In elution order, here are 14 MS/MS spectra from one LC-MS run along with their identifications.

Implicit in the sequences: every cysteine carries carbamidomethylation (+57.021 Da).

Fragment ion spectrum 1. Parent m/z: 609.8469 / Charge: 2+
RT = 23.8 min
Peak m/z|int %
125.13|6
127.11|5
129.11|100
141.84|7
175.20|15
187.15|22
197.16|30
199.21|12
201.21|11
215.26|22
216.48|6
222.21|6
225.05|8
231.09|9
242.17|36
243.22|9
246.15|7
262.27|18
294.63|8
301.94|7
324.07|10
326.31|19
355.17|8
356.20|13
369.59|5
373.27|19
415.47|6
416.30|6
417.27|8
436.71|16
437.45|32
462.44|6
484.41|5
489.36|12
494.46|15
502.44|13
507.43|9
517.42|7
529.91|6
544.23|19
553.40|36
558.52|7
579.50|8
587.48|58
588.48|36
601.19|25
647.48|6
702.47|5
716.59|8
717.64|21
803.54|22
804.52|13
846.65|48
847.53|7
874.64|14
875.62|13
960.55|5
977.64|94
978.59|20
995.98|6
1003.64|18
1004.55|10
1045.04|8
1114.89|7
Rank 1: LKMEEALTKR
Confidence: 0.98
Backbone bonds with an ion: 7 of 9
Peak annotations: 977.64 is y8, 846.65 is y7, 553.40 is y9^2+, 588.48 is y5, 242.17 is b2, 601.19 is precursor-18^2+, 717.64 is y6, 978.59 is y8 isotope, 373.27 is b3, 175.20 is y1, 356.20 is b3-17, 502.44 is b4, 489.36 is y8^2+, 517.42 is y4, 847.53 is y7 isotope, 484.41 is b4-18, 702.47 is b6, 960.55 is y8-17

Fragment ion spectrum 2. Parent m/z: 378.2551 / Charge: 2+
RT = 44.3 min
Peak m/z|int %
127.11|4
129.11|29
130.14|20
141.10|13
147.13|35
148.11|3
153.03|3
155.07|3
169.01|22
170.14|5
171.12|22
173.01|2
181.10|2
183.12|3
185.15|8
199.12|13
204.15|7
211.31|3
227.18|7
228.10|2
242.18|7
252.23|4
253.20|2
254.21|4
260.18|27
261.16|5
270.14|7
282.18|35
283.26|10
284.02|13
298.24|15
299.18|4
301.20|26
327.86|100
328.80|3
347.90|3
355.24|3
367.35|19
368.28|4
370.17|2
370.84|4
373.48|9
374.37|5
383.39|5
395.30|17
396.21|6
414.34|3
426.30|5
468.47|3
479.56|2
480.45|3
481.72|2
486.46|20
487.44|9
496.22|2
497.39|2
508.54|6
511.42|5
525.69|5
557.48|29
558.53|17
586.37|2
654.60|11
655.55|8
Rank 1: TPALILK
Confidence: 0.99
Backbone bonds with an ion: 6 of 6
Peak annotations: 327.86 is y6^2+, 147.13 is y1, 129.11 is y1-18, 557.48 is y5, 260.18 is y2, 171.12 is a2, 486.46 is y4, 199.12 is b2, 654.60 is y6, 373.48 is y3, 270.14 is b3, 383.39 is b4, 252.23 is b3-18, 181.10 is b2-18

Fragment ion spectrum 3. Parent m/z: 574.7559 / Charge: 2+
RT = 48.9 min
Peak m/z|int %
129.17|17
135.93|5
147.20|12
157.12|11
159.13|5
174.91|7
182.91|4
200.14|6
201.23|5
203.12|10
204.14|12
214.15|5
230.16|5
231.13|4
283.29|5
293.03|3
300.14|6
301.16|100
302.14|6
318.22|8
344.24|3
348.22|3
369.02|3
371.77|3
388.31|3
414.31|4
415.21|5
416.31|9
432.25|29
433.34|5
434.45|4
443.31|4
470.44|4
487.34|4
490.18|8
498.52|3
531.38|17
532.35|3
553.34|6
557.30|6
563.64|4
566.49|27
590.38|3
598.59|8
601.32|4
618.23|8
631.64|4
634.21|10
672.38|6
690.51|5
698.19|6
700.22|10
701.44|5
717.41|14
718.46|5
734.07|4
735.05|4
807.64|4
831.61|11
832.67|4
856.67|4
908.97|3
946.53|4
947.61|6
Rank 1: SDDNWVMPGK
Confidence: 0.99
Backbone bonds with an ion: 6 of 9
Peak annotations: 301.16 is y3, 432.25 is y4 or b4, 531.38 is y5, 129.17 is y1-18, 717.41 is y6 or b6, 147.20 is y1, 204.14 is y2, 831.61 is y7, 700.22 is b6-17 or y6-17, 203.12 is b2, 416.31 is y7^2+, 618.23 is b5, 318.22 is b3, 300.14 is b3-18, 159.13 is W immonium, 283.29 is y3-18, 832.67 is y7 isotope, 946.53 is y8, 601.32 is b5-17, 532.35 is y5 isotope

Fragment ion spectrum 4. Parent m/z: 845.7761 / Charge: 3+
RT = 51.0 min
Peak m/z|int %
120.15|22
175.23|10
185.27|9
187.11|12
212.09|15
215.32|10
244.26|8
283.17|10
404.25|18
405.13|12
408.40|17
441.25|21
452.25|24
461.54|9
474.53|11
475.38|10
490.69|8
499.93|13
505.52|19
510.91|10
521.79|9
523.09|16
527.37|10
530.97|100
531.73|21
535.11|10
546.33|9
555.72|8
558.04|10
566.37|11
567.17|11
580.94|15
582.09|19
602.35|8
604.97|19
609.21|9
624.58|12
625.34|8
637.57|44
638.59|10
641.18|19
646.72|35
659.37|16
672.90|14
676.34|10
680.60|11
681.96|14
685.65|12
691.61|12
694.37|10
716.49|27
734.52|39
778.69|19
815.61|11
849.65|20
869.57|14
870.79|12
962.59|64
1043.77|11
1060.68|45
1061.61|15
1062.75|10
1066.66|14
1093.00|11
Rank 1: IYQTSVRGDAVTLAPNASSVTTQR
Confidence: 0.99
Backbone bonds with an ion: 9 of 23
Peak annotations: 530.97 is y10^2+, 1060.68 is y10, 637.57 is b12-18^2+, 646.72 is b12^2+, 849.65 is y8, 778.69 is y7, 505.52 is y4, 404.25 is y3, 1061.61 is y10 isotope, 691.61 is y6, 175.23 is y1, 510.91 is b9^2+

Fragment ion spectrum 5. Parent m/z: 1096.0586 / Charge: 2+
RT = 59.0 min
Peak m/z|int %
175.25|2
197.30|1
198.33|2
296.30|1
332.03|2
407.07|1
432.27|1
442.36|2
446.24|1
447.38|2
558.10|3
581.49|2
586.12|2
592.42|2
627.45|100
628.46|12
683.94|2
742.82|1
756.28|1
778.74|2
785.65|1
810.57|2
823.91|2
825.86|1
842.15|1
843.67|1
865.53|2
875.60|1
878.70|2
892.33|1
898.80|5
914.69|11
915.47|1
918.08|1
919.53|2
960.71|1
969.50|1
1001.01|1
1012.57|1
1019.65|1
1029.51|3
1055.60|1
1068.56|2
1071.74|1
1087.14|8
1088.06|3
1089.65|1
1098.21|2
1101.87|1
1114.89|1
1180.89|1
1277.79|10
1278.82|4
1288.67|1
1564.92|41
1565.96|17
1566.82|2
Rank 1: (-17.03)-QQPVRGEGTLIDTADPGVQAR
Confidence: 0.90
Backbone bonds with an ion: 4 of 20
Peak annotations: 627.45 is y6, 1564.92 is b15, 1565.96 is b15 isotope, 914.69 is y9, 1277.79 is b12, 1087.14 is precursor-18^2+, 1278.82 is b12 isotope, 1029.51 is y10, 175.25 is y1

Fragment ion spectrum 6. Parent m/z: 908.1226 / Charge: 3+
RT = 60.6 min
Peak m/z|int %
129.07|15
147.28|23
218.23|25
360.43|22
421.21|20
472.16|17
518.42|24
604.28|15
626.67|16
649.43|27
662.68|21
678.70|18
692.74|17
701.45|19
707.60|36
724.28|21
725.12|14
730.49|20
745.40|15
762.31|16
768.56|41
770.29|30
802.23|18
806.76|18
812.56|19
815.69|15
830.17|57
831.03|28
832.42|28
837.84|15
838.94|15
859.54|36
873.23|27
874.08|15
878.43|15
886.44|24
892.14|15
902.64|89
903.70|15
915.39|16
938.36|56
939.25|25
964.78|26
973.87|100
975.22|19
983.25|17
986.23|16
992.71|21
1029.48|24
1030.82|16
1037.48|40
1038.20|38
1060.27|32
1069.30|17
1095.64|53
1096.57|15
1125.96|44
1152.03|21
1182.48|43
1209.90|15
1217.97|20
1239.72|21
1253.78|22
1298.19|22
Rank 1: FSADLDKAAGACAAGREGEATSLLAAAK
Confidence: 0.99
Backbone bonds with an ion: 11 of 27
Peak annotations: 973.87 is y21^2+, 938.36 is y20^2+, 1125.96 is b23^2+, 1182.48 is b24^2+, 768.56 is y24^3+, 1037.48 is y22^2+, 859.54 is y27^3+ or b27^3+, 1060.27 is b22-18^2+, 649.43 is b6, 964.78 is y21-18^2+, 218.23 is y2, 147.28 is y1, 360.43 is y4, 1152.03 is y24^2+, 1217.97 is b25^2+, 421.21 is b4, 975.22 is b20^2+, 1069.30 is b22^2+

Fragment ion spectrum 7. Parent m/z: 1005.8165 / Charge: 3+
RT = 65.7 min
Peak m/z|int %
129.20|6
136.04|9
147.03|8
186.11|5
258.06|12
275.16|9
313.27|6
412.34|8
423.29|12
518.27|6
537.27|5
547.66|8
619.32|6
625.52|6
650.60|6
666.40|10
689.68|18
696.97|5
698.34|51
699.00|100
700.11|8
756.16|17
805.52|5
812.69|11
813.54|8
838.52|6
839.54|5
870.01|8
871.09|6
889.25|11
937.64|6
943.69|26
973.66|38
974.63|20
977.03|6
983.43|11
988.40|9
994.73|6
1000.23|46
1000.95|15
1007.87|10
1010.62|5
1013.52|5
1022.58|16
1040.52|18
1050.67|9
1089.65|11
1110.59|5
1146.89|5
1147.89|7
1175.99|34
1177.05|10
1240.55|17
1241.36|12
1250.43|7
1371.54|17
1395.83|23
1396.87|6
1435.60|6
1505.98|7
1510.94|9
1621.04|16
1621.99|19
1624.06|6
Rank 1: STYGKEGDVLNLDIDPSTHPAWTGGEQK
Confidence: 0.99
Backbone bonds with an ion: 17 of 27
Peak annotations: 698.34 is y13^2+, 1000.23 is precursor-18^3+, 973.66 is y9, 1175.99 is y22^2+, 1395.83 is y13, 974.63 is y9 isotope, 1621.99 is b15 isotope, 1240.55 is y23^2+, 1371.54 is b26^2+, 756.16 is y14^2+, 1621.04 is b15, 812.69 is y15^2+, 889.25 is y25^3+, 1089.65 is y20^2+, 983.43 is y18^2+, 666.40 is b6, 275.16 is y2, 1510.94 is y14, 136.04 is Y immonium, 1050.67 is b10, 147.03 is y1, 870.01 is y16^2+ or y24^3+, 1505.98 is b14, 1624.06 is y15, 518.27 is y5, 937.64 is b9, 977.03 is y27^3+, 129.20 is y1-18, 838.52 is b8, 1435.60 is b27^2+, 1396.87 is y13 isotope, 619.32 is y6, 696.97 is b13^2+, 1110.59 is y10, 537.27 is b5, 805.52 is y7

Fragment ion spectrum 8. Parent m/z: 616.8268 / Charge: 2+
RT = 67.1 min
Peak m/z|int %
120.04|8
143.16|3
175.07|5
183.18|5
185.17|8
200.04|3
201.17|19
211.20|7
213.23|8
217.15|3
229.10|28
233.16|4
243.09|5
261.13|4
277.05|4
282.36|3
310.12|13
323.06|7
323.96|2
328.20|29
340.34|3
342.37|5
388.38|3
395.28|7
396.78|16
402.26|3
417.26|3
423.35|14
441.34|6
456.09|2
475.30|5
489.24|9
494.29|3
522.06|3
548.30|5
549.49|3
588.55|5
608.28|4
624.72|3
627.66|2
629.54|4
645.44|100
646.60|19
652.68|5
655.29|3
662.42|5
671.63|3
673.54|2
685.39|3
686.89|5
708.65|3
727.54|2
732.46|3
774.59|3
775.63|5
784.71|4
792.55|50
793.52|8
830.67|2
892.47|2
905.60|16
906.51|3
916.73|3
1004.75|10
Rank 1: EVVLFPMNQR
Confidence: 0.99
Backbone bonds with an ion: 6 of 9
Peak annotations: 645.44 is y5, 792.55 is y6, 328.20 is b3, 229.10 is b2, 201.17 is a2, 646.60 is y5 isotope, 905.60 is y7, 396.78 is y6^2+, 423.35 is b4-18, 310.12 is b3-18, 1004.75 is y8, 120.04 is F immonium, 793.52 is y6 isotope, 211.20 is b2-18, 441.34 is b4, 548.30 is y4, 588.55 is b5, 685.39 is b6, 417.26 is y3, 906.51 is y7 isotope

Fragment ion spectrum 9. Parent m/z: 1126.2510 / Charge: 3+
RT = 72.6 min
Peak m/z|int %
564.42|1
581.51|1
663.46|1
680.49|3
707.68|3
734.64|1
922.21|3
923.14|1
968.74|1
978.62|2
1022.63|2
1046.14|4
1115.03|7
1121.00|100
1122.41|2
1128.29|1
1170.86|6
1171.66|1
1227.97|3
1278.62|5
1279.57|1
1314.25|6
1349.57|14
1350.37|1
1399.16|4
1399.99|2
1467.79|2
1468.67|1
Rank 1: QIAMHVAATNPTALDASGVDQAVVERESNILR
Confidence: 0.90
Backbone bonds with an ion: 7 of 31
Peak annotations: 1349.57 is y26^2+, 1170.86 is y22^2+, 1399.16 is y27^2+, 1046.14 is y30^3+, 922.21 is y17^2+, 707.68 is y12^2+, 680.49 is b6, 1227.97 is y23^2+

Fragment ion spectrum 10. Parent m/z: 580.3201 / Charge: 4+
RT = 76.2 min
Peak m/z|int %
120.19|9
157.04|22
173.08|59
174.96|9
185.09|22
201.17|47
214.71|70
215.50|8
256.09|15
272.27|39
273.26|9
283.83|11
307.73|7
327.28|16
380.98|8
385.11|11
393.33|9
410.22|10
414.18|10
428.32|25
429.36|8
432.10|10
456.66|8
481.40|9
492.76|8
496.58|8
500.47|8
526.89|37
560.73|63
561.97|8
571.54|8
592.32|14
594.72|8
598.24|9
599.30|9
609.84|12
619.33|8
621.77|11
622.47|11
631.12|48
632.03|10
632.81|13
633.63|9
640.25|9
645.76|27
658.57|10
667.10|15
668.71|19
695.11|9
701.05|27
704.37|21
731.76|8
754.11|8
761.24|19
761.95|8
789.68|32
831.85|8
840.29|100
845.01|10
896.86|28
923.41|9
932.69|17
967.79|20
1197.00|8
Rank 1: SLALAAITGNAAHIIATDADPRR
Confidence: 0.99
Backbone bonds with an ion: 13 of 22
Peak annotations: 840.29 is y16^2+, 214.71 is y3^2+, 560.73 is y16^3+, 173.08 is a2, 201.17 is b2, 272.27 is b3, 526.89 is y15^3+, 789.68 is y15^2+, 896.86 is y17^2+, 645.76 is y19^3+, 428.32 is y3, 704.37 is y13^2+, 967.79 is y19^2+, 761.24 is y14^2+, 668.71 is y12^2+, 632.81 is y11^2+, 385.11 is b4, 622.47 is b7-18, 410.22 is y3-18, 640.25 is b7, 174.96 is y1, 598.24 is y17^3+, 492.76 is b11^2+, 429.36 is y3 isotope, 307.73 is y5^2+

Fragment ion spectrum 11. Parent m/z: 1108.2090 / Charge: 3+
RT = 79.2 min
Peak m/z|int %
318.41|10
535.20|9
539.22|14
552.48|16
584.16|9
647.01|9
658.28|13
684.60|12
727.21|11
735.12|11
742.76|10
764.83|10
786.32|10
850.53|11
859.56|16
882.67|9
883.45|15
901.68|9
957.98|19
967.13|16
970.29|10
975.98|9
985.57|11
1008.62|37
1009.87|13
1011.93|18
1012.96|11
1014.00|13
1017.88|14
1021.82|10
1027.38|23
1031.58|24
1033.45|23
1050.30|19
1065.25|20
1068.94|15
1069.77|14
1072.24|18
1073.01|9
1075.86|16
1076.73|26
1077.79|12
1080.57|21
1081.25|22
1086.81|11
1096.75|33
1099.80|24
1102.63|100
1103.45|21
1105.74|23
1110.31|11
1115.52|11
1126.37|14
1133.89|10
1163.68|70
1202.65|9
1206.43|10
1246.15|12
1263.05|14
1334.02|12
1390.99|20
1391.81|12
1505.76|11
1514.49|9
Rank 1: EGQDLDKDKLTMTLETNGAVSPEDALAYAAR
Confidence: 0.90
Backbone bonds with an ion: 5 of 30
Peak annotations: 1102.63 is precursor-18^3+, 1163.68 is y11, 1076.73 is y10, 1080.57 is b20^2+, 1390.99 is y26^2+ or y14, 967.13 is b17^2+, 883.45 is b8-18 or y25-18^3+, 658.28 is b6, 1077.79 is y10 isotope, 850.53 is y8, 786.32 is b7 or b14-18^2+

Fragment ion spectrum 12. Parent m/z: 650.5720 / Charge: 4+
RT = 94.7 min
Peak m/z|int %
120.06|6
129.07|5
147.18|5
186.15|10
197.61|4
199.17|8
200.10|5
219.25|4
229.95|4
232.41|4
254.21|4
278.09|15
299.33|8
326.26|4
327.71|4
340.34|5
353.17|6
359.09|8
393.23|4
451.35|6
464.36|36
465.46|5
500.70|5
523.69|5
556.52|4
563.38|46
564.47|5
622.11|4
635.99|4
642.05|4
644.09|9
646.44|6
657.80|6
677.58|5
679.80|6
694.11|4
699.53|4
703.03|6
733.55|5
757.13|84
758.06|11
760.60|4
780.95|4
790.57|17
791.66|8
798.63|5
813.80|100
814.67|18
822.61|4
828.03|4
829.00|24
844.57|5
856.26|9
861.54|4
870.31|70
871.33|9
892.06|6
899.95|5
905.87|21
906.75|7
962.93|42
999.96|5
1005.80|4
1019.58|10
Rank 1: YRSFQDWEREDLIANLVADMK
Confidence: 0.99
Backbone bonds with an ion: 10 of 20
Peak annotations: 813.80 is b12^2+, 757.13 is b11^2+, 870.31 is b13^2+, 563.38 is y5, 962.93 is b15^2+, 464.36 is y4, 905.87 is b14^2+, 790.57 is y7, 278.09 is y2 or b4^2+, 791.66 is y7 isotope, 120.06 is F immonium, 564.47 is y5 isotope, 465.46 is y4 isotope, 147.18 is y1, 699.53 is b10^2+, 393.23 is y3, 861.54 is y8

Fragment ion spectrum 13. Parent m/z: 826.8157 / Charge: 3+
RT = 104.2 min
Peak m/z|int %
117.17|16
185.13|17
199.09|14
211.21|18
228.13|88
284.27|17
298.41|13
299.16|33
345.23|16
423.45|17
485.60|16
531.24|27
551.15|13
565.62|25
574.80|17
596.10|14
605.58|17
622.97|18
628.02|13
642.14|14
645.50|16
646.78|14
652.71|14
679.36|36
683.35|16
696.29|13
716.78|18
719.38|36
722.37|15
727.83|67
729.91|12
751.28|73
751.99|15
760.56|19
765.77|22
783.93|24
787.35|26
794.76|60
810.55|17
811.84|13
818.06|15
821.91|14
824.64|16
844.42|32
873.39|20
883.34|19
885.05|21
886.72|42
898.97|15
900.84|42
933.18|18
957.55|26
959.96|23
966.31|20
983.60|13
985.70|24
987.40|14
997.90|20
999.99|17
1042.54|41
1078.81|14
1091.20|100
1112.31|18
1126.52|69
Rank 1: VQAPLGILLTSGLGLKIDQTDIGR
Confidence: 0.90
Backbone bonds with an ion: 9 of 23
Peak annotations: 228.13 is b2, 751.28 is y22^3+, 1126.52 is y22^2+, 727.83 is y21^3+ or y14-18^2+, 886.72 is b18-18^2+, 900.84 is y17^2+, 1042.54 is y20^2+, 679.36 is b7, 299.16 is b3, 844.42 is y16^2+, 787.35 is y15^2+ or y7-17, 957.55 is y18^2+, 985.70 is y19^2+, 959.96 is b19^2+, 345.23 is y3

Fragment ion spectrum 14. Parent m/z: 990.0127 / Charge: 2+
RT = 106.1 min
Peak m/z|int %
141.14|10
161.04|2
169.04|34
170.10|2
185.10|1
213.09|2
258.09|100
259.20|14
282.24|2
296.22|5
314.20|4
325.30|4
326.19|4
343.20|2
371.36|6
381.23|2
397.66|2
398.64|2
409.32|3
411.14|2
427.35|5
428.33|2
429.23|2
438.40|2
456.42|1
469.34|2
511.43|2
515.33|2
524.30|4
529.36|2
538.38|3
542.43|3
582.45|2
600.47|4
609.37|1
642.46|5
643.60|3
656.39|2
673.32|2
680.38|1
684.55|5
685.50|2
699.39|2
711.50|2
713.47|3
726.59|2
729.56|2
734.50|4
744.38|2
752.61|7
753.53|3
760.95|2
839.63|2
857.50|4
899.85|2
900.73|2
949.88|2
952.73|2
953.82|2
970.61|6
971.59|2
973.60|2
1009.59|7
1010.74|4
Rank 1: ALISAWAEGAPIDPDTLPAA
Confidence: 0.99
Backbone bonds with an ion: 7 of 19
Peak annotations: 258.09 is y3, 1009.59 is y10, 970.61 is b10, 371.36 is y4, 642.46 is b6, 684.55 is y7, 1010.74 is y10 isotope, 713.47 is b7, 161.04 is y2, 971.59 is b10 isotope

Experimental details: Derived from Methylorubrum extorquens PA1. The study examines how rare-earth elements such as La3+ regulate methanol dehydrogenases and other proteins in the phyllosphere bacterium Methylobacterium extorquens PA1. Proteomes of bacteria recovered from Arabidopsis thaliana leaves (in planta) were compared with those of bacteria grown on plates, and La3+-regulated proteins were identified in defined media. Experimental condition: strain: PA1; material: bacterial cells. Cleaved with trypsin. Instrument used: Orbitrap Fusion. Fragmentation used: HCD. Fragments were measured at unit resolution, so match them within 0.5 m/z.